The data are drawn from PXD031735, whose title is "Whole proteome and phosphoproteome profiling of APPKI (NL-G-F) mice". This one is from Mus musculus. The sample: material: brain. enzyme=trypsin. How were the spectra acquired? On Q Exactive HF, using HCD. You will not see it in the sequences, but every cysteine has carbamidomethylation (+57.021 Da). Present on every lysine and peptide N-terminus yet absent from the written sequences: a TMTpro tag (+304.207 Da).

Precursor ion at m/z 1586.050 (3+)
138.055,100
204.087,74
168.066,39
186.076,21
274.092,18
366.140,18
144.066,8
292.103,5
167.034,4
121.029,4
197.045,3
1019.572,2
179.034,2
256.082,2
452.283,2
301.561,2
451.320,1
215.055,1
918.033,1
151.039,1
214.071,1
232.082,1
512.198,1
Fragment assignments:
- y1, 451.32
- b1, 452.28
- ox HexNAc fragment, 138.06
- ox HexNAc fragment, 144.07
- ox HexNAc-2H2O, 168.07
- ox HexNAc-H2O, 186.08
- ox HexNAc, 204.09
- ox NeuAc-H2O, 274.09
- ox NeuAc, 292.10
- ox HexHexNAc, 366.14
- ox HexHexNAcFuc, 512.20
- Y0++, 918.03
- Y1++, 1019.57
Match: FIN(+2919.04)STFLEQK selected as M+2
Confidence: 0.90
Other contenders: -
Mods: an N-glycan of composition HexNAc6Hex6Fuc1NeuAc2 on N3
Molecular formula: C185[13C]14H319N23[15N]4O103
Cleavages seen: 2 of 9